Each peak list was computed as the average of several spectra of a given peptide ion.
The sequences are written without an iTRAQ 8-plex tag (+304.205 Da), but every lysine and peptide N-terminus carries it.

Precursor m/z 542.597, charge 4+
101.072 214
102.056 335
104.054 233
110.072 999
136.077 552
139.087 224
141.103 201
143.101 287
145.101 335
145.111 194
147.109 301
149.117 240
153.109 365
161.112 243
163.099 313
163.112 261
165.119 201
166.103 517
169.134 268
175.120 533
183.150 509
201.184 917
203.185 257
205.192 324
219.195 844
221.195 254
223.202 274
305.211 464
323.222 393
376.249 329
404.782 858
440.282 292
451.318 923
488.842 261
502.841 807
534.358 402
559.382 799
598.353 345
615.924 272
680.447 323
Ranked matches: {"AKPVLLEPIM[+15.9949]K": "high, 99%"}
Chemical formula: C79[13C]21H175N22[15N]3O24S | Intensity explained: 37% | Cleavages seen: 8 of 10 | From protein: Elongation factor G (fusA, P0A6M8) | Location: 608-618
Peak labels: {"102.056": "immonium E", "104.054": "immonium M", "305.211": "cleaved tag", "376.249": "b1", "404.782": "b2^2+", "451.318": "y1", "502.841": "b4^2+", "534.358": "y2-64", "559.382": "b5^2+", "598.353": "y2", "615.924": "b6^2+", "680.447": "b7^2+"}

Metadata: Origin (species): Escherichia coli. Fragmentation technique: HCD.